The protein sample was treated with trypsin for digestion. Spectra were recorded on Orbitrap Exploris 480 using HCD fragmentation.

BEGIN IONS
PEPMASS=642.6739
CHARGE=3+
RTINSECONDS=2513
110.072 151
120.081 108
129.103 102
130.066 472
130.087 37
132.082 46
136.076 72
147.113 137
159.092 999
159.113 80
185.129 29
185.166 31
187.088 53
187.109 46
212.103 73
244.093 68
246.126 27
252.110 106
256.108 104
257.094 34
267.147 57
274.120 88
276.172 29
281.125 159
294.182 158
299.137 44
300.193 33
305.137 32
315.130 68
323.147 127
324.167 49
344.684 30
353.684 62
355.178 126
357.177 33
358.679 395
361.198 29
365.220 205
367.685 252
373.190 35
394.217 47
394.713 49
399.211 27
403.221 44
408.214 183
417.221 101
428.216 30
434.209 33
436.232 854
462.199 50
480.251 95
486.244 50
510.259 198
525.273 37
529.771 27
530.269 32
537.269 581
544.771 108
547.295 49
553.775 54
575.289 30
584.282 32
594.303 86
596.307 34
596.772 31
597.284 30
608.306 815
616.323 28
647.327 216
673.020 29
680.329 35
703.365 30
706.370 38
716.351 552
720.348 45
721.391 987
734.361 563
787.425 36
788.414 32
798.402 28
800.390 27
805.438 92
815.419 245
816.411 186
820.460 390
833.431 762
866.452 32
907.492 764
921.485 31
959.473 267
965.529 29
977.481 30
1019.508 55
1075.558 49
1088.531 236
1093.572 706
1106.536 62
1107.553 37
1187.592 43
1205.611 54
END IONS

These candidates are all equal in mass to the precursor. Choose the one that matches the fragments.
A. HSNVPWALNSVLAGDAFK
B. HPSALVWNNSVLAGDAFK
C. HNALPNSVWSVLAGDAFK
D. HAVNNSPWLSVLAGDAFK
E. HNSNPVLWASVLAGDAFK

The answer is C.

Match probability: 0.99
Explained peaks:
147.113  y1
294.182  y2
365.220  y3
480.251  y4
537.269  y5
608.306  y6
721.391  y7
361.198  y7(2+)
820.460  y8
907.492  y9
1093.572  y10
547.295  y10(2+)
252.110  b2
323.147  b3
436.232  b4
267.147  b5(2+)
647.327  b6
324.167  b6(2+)
734.361  b7
367.685  b7(2+)
833.431  b8
417.221  b8(2+)
1019.508  b9
510.259  b9(2+)
1106.536  b10
553.775  b10(2+)
1205.611  b11
129.103  y1-H2O
130.087  y1-NH3
276.172  y2-H2O
1075.558  y10-H2O
305.137  b3-H2O
716.351  b7-H2O
358.679  b7-H2O(2+)
815.419  b8-H2O
816.411  b8-NH3
408.214  b8-H2O(2+)
1088.531  b10-H2O
544.771  b10-H2O(2+)
1187.592  b11-H2O
594.303  b11-H2O(2+)
706.370  a7
805.438  a8
159.113  internal SV-CO
185.129  internal AL
187.109  internal SV
212.103  internal PN
244.093  internal AGD
246.126  internal WS-CO
256.108  internal WS-H2O
274.120  internal WS
281.125  internal PNS-H2O
299.137  internal PNS
300.193  internal SVL
315.130  internal AGDA
355.178  internal SVW-H2O
357.177  internal LAGD
373.190  internal SVW
584.282  internal PNSVW
110.072  immonium H
120.081  immonium F
159.092  immonium W